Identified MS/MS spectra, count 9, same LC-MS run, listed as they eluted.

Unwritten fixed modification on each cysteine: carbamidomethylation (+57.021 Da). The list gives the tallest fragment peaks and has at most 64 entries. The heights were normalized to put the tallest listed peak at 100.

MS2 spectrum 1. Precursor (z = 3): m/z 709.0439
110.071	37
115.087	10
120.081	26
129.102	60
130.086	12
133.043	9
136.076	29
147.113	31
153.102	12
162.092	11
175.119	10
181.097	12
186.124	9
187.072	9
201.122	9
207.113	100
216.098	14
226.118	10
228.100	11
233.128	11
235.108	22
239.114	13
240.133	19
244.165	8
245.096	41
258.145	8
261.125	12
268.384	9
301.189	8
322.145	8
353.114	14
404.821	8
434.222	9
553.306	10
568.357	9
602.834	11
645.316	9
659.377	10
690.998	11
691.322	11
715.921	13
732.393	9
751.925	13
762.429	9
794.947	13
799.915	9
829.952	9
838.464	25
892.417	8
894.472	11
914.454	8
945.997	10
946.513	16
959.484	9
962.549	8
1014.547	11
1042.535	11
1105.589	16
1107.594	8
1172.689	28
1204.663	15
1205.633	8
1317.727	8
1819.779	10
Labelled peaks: immonium H (110.07); immonium F (120.08); y1-H2O (129.10); y1-NH3 (130.09); y1 (147.11); internal-GE (187.07); a2 (207.11); internal-SQ (216.10); b2 (235.11); internal-HT (239.11); y2-H2O (258.15); b3 (322.15); y4 (434.22); y9^2 (553.31); y10^2 (602.83); y11^2 (659.38); y12^2 (715.92); y14^2 (794.95); y15-NH3^2 (829.95); y15^2 (838.46); y17^2 (946.00); y9 (1105.59); y10 (1204.66); y11 (1317.73)
What it could be:
  SFSQSSALIVHQRIHTGEK, probability 0.99
Bonds covered: 10 of 18; Residues whose order the peaks leave open: S1-F2, S6-A7, H11-H15, T16-E18

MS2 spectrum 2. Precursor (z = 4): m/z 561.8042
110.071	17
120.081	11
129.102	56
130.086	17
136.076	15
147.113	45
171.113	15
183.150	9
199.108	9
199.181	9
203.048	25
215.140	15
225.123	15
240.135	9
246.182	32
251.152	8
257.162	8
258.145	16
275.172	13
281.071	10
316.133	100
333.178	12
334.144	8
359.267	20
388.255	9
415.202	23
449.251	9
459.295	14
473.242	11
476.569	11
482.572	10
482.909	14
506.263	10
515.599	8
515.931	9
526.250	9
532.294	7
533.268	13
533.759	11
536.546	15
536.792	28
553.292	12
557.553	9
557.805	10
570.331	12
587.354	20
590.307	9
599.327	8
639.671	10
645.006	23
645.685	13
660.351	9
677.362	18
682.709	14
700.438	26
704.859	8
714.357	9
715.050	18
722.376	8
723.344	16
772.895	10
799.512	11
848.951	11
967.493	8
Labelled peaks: immonium H (110.07); y1-H2O (129.10); y1-NH3 (130.09); y1 (147.11); a2 (171.11); b2 (199.11); y2-H2O (257.16); y2-NH3 (258.15); y2 (275.17); y3 (388.26); b4 (449.25); y4 (459.30); b13^3 (482.57); b13^3 iso1 (482.91); b14^3 (515.60); b14^3 iso1 (515.93); y19^4 (536.55); y19^4 iso1 (536.79); b15^3 (553.29); p-NH3^4 (557.55); p-NH3^4 iso1 (557.81); y5-NH3 (570.33); y5 (587.35); y16^3 (599.33); y17^3 (645.01); y18^3 (682.71); y6 (700.44); b13-H2O^2 (714.36); y19^3 (715.05); b13^2 (723.34); b14^2 (772.90); y7 (799.51); y15^2 (848.95)
What it could be:
  TPLHVCAEKGHSQVLQAIQK, probability 0.99
Bonds covered: 12 of 19; Residues whose order the peaks leave open: C6-Q13

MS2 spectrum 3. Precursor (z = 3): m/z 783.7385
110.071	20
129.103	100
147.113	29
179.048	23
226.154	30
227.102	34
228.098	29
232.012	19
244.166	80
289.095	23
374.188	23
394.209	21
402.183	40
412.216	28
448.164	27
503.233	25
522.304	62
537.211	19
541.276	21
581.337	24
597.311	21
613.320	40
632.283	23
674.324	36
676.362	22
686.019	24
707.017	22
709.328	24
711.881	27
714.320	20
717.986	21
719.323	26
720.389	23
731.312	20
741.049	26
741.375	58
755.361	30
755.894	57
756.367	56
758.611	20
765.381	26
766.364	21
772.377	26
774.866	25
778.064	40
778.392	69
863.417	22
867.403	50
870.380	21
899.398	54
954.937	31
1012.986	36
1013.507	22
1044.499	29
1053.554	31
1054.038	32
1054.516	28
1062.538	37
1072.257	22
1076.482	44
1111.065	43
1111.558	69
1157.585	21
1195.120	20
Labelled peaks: y1-H2O (129.10); y1 (147.11); b2 (226.15); y2 (244.17); b11^2 (597.31); p-NH3^3 (778.06); p-NH3^3 iso1 (778.39); y17^2 (1012.99); b18-H2O^2 (1044.50); y18^2 (1062.54); y19^2 (1111.07); y19^2 iso1 (1111.56)
What it could be:
  KPVDGTRPDNLWASKNYYPK, probability 0.90
Bonds covered: 6 of 19; Residues whose order the peaks leave open: D4-L11, W12-Y18

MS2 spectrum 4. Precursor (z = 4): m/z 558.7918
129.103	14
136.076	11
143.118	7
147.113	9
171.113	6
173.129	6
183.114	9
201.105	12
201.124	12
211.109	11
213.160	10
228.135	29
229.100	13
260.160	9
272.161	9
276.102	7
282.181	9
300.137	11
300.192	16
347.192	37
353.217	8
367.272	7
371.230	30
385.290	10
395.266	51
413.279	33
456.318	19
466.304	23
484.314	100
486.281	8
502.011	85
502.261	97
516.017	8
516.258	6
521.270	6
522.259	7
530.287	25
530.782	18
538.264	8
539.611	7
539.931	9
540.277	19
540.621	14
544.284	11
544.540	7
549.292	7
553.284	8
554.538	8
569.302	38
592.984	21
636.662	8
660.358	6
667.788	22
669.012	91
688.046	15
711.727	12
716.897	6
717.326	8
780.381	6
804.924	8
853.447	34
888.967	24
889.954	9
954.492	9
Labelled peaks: y1-H2O (129.10); y1 (147.11); b2-NH3 (211.11); b2 (228.14); internal-PMA (300.14); y18^4 (502.01); y18^4 iso1 (502.26); p-NH3^4 (554.54); y15^3 (569.30); y16^3 (592.98); y17^3 (636.66); y18^3 (669.01); y14^2 (804.92); y15^2 (853.45); y16^2 (888.97); y17^2 (954.49)
What it could be:
  LNPMAPPSRQGSELHEIIDK, probability 0.90
Bonds covered: 6 of 19; Residues whose order the peaks leave open: L1-N2, P7-D19

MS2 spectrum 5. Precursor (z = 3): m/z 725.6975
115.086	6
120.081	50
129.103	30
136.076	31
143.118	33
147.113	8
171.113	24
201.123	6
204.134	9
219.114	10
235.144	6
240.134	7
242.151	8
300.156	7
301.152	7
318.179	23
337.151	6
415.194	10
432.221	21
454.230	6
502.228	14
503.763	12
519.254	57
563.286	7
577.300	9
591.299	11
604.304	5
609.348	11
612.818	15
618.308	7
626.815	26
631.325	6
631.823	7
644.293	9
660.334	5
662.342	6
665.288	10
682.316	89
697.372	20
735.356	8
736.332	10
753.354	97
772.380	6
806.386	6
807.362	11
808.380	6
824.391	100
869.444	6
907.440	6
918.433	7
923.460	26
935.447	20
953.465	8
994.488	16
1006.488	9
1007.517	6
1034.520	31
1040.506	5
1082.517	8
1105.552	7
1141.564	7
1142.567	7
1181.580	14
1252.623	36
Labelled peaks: immonium F (120.08); y1-H2O (129.10); immonium Y (136.08); a2 (143.12); y1 (147.11); b2 (171.11); y2 (204.13); internal-FA (219.11); internal-AVA (242.15); b3 (300.16); y3-NH3 (301.15); y3 (318.18); y4-NH3 (415.19); y4 (432.22); y5-NH3 (502.23); y5 (519.25); b10^2 (591.30); b11-NH3^2 (618.31); b11^2 (626.82); b6 (644.29); y6-NH3 (665.29); y6 (682.32); y7-NH3 (736.33); y7 (753.35); b7 (772.38); y8-H2O (806.39); y8-NH3 (807.36); y8 (824.39); y9 (923.46); b8 (935.45); y10 (994.49); b9 (1034.52); y11 (1141.56); y11 iso1 (1142.57); b10 (1181.58); b11 (1252.62)
What it could be:
  GLETNEKYVFAVAAYSNNGK, probability 0.99
Bonds covered: 16 of 19; Residues whose order the peaks leave open: G1-L2, T4-E6

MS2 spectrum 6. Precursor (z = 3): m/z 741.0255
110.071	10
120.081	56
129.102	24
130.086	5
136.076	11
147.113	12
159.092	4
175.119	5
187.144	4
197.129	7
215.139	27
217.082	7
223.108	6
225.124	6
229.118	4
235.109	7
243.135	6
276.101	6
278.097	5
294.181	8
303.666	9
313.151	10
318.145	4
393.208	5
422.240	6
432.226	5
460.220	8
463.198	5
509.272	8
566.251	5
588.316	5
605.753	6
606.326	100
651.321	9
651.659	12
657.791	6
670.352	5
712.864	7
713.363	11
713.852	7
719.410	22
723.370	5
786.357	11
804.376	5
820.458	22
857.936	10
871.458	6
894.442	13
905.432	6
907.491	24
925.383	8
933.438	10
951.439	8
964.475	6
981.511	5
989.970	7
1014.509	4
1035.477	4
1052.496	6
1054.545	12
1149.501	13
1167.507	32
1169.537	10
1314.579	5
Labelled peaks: immonium F (120.08); y1-H2O (129.10); y1-NH3 (130.09); y1 (147.11); a2 (215.14); internal-TD (217.08); b2-H2O (225.12); internal-SF (235.11); b2 (243.14); y2 (294.18); y6^2 (303.67); internal-PSGA (313.15); y4 (422.24); internal-PSGAF (460.22); y5 (509.27); y6-H2O (588.32); y6 (606.33); b11^2 (657.79); y7 (719.41); b7-H2O (786.36); y8 (820.46); y9 (907.49); b8 (951.44); y18^2 (989.97); b10-H2O (1149.50); b10 (1167.51); b11 (1314.58)
What it could be:
  ELTCRGSFTDFSTLPSGAFK, probability 0.99
Bonds covered: 11 of 19; Residues whose order the peaks leave open: E1-L2, T3-F8, T9-D10, G17-A18

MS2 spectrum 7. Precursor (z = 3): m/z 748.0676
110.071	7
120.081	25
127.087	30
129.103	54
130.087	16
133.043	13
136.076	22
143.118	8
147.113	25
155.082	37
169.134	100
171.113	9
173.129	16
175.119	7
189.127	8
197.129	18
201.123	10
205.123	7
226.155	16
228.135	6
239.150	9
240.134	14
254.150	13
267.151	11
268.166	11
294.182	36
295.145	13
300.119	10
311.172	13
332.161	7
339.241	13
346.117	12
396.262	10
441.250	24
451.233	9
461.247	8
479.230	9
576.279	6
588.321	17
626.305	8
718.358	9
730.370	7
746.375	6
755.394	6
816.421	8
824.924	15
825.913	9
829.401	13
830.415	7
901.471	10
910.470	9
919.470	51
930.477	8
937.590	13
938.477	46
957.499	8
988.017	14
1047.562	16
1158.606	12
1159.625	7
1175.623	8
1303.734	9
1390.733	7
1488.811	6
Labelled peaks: immonium F (120.08); y1-H2O (129.10); y1-NH3 (130.09); immonium C(cam) (133.04); a2 (143.12); y1 (147.11); b2 (171.11); internal-GGI (228.14); internal-GPV (254.15); b3 (268.17); y2 (294.18); internal-GPVG (311.17); internal-PSF (332.16); internal-CGQ (346.12); y3 (441.25); y7-H2O^2 (451.23); internal-PSFF (479.23); y4 (588.32); y5-NH3 (718.36); y13-NH3^2 (816.42); y13^2 (824.92); b17^2 (901.47); y7 (919.47); y16^2 (938.48); y17^2 (988.02); y8 (1047.56); y9-NH3 (1158.61); y9 (1175.62); y10 (1303.73); y12 (1488.81)
What it could be:
  LGPVGGICGQKQKPSFFFFK, probability 0.99
Bonds covered: 13 of 19; Residues whose order the peaks leave open: L1-G2, G5-I7, G9-Q10, P14-F16

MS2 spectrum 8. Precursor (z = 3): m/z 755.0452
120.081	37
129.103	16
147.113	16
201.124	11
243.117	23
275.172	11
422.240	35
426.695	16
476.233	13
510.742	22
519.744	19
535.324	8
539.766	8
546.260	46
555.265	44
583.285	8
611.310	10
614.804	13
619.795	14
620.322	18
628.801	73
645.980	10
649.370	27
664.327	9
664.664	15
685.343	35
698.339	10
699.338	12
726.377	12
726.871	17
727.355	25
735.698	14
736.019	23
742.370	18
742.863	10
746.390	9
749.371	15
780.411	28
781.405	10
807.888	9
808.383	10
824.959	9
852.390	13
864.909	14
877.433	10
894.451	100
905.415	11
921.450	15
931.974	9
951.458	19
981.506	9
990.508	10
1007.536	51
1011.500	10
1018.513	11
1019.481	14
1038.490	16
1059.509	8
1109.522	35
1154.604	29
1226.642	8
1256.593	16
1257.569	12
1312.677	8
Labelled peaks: immonium F (120.08); y1-H2O (129.10); y1 (147.11); y2 (275.17); y3 (422.24); b8^2 (426.70); b9^2 (476.23); b10-H2O^2 (510.74); b10^2 (519.74); y4 (535.32); b11-H2O^2 (546.26); b11^2 (555.27); b12-H2O^2 (619.80); b12^2 (628.80); y5 (649.37); b13^2 (685.34); b14^2 (742.37); p-NH3^3 (749.37); y6 (780.41); b15^2 (807.89); b15^2 iso1 (808.38); b8 (852.39); b16^2 (864.91); y7-NH3 (877.43); y7 (894.45); y16-H2O^2 (905.42); b17^2 (921.45); b9 (951.46); y8-NH3 (990.51); y8 (1007.54); b10 (1038.49); y19-NH3^2 (1059.51); b11 (1109.52); y9 (1154.60); b12 (1256.59); y11 (1312.68)
What it could be:
  KHGLDGEDVSAFLNMNIFQK, probability 0.99
Bonds covered: 12 of 19; Residues whose order the peaks leave open: K1-D8

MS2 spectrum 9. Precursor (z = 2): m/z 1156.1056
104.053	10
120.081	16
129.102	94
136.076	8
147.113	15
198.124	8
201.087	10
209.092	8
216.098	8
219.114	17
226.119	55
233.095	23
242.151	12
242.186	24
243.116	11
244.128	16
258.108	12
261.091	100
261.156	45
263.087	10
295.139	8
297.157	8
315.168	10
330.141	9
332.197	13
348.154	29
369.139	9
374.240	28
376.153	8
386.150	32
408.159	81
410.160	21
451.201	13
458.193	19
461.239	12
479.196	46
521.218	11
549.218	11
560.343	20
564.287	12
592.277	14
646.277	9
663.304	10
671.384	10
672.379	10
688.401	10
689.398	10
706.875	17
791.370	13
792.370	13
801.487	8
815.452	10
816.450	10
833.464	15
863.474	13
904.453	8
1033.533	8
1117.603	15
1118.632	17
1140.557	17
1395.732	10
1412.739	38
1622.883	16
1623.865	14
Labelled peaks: immonium M (104.05); immonium F (120.08); y1-H2O (129.10); immonium Y (136.08); y1 (147.11); a2 (233.10); y2-NH3 (244.13); b2 (261.09); y2 (261.16); internal-QSV-H2O (297.16); internal-QSV (315.17); internal-FAL (332.20); internal-EFA (348.15); y3 (374.24); b3 (408.16); a4 (451.20); internal-EFAL (461.24); b4 (479.20); y5 (560.34); a5 (564.29); b5 (592.28); y6 (688.40); y7 (801.49); b7-H2O (815.45); b7 (833.46)
What it could be:
  MEFALKLGYAEEQIQSVLNK, probability 0.99
Bonds covered: 11 of 19; Residues whose order the peaks leave open: M1-E2, K6-L7, G8-Q13, S16-V17

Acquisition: Peptides were fragmented with HCD. The peptides are synthetic standards.